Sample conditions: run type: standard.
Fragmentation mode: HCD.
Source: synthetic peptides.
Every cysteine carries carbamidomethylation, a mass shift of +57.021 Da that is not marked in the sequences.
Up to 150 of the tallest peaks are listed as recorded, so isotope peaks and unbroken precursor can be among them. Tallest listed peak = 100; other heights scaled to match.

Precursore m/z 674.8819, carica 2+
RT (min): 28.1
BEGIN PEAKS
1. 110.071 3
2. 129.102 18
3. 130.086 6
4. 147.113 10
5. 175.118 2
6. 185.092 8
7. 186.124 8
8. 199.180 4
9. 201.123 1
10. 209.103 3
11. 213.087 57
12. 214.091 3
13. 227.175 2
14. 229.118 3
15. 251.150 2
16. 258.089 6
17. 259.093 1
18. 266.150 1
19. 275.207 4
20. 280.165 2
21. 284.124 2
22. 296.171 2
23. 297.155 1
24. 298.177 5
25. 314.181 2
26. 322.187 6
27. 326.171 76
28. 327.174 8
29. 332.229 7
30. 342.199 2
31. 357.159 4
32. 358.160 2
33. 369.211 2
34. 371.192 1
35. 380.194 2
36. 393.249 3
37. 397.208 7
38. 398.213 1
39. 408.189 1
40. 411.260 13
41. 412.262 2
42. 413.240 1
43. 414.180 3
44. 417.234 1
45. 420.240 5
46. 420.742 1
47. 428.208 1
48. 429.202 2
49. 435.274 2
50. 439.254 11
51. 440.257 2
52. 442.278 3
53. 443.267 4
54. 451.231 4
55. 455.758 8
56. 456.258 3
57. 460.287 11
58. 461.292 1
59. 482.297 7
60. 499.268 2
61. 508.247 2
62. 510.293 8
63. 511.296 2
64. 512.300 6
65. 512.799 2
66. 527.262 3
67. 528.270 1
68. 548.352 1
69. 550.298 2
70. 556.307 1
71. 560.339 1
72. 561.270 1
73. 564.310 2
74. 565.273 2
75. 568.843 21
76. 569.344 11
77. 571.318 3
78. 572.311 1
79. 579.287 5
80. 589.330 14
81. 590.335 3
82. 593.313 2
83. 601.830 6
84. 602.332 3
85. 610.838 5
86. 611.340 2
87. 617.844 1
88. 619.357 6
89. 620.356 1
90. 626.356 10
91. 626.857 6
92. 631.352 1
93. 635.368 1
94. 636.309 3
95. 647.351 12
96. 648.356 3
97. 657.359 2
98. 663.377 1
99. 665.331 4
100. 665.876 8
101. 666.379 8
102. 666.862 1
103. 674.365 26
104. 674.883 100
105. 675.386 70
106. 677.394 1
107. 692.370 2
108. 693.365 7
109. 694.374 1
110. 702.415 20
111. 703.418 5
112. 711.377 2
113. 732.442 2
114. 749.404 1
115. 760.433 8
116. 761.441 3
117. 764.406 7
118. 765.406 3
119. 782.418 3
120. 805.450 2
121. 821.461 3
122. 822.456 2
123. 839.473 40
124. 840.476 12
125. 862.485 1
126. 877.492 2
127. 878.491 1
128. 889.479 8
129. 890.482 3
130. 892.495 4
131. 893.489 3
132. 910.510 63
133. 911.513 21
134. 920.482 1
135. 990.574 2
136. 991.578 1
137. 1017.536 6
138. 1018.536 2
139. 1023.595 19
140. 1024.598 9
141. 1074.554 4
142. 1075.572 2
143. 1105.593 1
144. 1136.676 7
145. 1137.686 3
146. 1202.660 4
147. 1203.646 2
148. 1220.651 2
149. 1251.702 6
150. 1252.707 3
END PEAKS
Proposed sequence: PDLIAHLEQGKK 99%
Modified residues: none; Chemical formula: C60H101N17O18; Error: -1.3 ppm; Measured neutral mass: 1347.749 Da; Order taken from the database: none
What each peak is:
mz,ion
110.071,imm(H)
129.102,y(1)-18
130.086,y(1)-17
147.113,y(1)
185.092,a(2)
186.124,int. GK
199.180,int. LI-28
201.123,int. DL-28
209.103,int. AH
213.087,b(2)
214.091,b(2) iso1
227.175,int. LI
229.118,int. DL
251.150,int. HL
275.207,y(2)
298.177,a(3)
314.181,int. QGK
322.187,int. IAH
326.171,b(3)
327.174,b(3) iso1
332.229,y(3)
342.199,int. DLI
371.192,int. LEQ
380.194,int. HLE
411.260,a(4)
412.262,a(4) iso1
413.240,int. DLIA
420.240,y(7)^2
420.742,y(7)^2 iso1
435.274,int. LIAH
439.254,b(4)
440.257,b(4) iso1
442.278,y(4)-18
451.231,int. AHLE
455.758,y(8)^2
456.258,y(8)^2 iso1
460.287,y(4)
461.292,y(4) iso1
482.297,a(5)
510.293,b(5)
511.296,b(5) iso1
512.300,y(9)^2
512.799,y(9)^2 iso1
568.843,y(10)^2
569.344,y(10)^2 iso1
571.318,y(5)-18
589.330,y(5)
590.335,y(5) iso1
593.313,b(11)-17^2
601.830,b(11)^2
602.332,b(11)^2 iso1
617.844,y(11)-17^2
619.357,a(6)
620.356,a(6) iso1
626.356,y(11)^2
626.857,y(11)^2 iso1
647.351,b(6)
648.356,b(6) iso1
665.876,precursor-18^2
666.379,precursor-18^2 iso1
674.883,precursor^2
675.386,precursor^2 iso1
702.415,y(6)
703.418,y(6) iso1
732.442,a(7)
760.433,b(7)
761.441,b(7) iso1
821.461,y(7)-18
839.473,y(7)
840.476,y(7) iso1
889.479,b(8)
890.482,b(8) iso1
892.495,y(8)-18
910.510,y(8)
911.513,y(8) iso1
1017.536,b(9)
1018.536,b(9) iso1
1023.595,y(9)
1024.598,y(9) iso1
1074.554,b(10)
1136.676,y(10)
1137.686,y(10) iso1
1202.660,b(11)
1251.702,y(11)
1252.707,y(11) iso1